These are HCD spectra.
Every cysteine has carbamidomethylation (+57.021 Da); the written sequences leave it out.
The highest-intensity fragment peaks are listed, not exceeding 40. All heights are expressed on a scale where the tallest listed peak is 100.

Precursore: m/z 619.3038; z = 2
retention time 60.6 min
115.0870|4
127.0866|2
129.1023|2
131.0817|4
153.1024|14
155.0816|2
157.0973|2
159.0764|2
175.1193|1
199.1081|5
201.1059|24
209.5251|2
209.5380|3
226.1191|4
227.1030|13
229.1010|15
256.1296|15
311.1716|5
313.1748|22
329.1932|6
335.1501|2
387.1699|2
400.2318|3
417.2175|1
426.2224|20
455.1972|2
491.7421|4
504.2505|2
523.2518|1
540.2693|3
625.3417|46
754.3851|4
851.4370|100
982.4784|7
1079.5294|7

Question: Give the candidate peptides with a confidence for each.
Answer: SAPMPEPQAPGR (firm, 99%)

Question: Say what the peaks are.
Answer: 175.1193: y1; 329.1932: y3; 400.2318: y4; 625.3417: y6; 313.1748: y6²⁺; 754.3851: y7; 851.4370: y8; 426.2224: y8²⁺; 982.4784: y9; 491.7421: y9²⁺; 1079.5294: y10; 540.2693: y10²⁺; 159.0764: b2; 256.1296: b3; 387.1699: b4; 417.2175: y8-H2O²⁺; 131.0817: a2; 127.0866: internal PG-CO; 155.0816: internal PG; 199.1081: internal PE-CO; 201.1059: internal PM-CO; 226.1191: internal PQ; 227.1030: internal PE; 229.1010: internal PM; 455.1972: internal PMPE; 523.2518: internal PEPQA

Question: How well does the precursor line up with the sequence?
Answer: We calculate m/z 619.3033, so the error is +0.8 ppm.